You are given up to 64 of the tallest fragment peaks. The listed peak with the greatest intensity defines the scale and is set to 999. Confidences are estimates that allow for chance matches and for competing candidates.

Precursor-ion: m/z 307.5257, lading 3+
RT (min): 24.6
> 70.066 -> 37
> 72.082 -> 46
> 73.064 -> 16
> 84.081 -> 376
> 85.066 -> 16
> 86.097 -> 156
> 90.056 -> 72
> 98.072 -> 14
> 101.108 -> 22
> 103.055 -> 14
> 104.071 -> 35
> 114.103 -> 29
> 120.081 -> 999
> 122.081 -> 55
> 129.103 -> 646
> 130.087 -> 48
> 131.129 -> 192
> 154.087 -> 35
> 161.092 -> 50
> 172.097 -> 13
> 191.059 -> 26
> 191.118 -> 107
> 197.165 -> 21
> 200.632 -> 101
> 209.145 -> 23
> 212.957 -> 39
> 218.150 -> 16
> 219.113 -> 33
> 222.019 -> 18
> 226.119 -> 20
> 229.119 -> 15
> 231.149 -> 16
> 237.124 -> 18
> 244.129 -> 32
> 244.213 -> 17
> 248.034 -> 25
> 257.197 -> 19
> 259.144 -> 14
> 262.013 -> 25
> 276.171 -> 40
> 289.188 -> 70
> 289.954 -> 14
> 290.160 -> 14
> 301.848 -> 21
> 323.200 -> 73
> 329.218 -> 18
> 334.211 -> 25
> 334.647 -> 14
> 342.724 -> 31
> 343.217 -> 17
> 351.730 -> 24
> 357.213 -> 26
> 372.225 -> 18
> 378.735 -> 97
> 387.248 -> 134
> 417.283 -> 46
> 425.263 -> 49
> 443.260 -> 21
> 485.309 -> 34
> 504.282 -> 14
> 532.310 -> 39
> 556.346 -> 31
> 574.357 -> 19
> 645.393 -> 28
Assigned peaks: imm K-NH3 (84.08), imm L/I (86.10), y1 (90.06), a1 (101.11), imm F (120.08), y4-NH3++ (200.63), y4++ (209.15), y2 (218.15), int LD (229.12), b4-NH3++ (244.13), b2-NH3 (259.14), b2 (276.17), y3 (289.19), precursor-NH3+++ (301.85), y6++ (323.20), int LDK (357.21), b3-NH3 (372.23), y4 (417.28), int DKAK (443.26), b4 (504.28), y5 (532.31), y6 (645.39)
Possible identities:
1) KFLDKAKA (99%)
Modified residues: none
Precursor error: +6.7 ppm
Cleavages seen: 6 of 7
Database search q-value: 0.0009
Source protein: Nucleolar GTP-binding protein 2 (GNL2, Q13823)
Residues: 609-616
Observed mass: 919.555 Da

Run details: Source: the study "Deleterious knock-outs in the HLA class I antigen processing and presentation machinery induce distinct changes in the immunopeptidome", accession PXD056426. The sample comes from Homo sapiens. The study examines how knocking out single genes of the HLA class I antigen processing and presentation machinery (B2M, TAP1, TAP2, TAPBP, IRF2, PDIA3, ERAP1, GANAB, SPPL3, CANX, CALR) in isogenic HAP1 cells changes the presented immunopeptidome compared with wild type cells. Three biological replicates per clone were immunoprecipitated for HLA-I peptides and measured by DDA and DIA, alongside shotgun proteomics. Sample conditions: strain: HAP1; material: cultured cells; extract: HLA class I immunopeptides (W6/32 immunoprecipitation). Enzyme field: none; sample not digested. MS2 spectra: HCD, acquired on Q Exactive HF.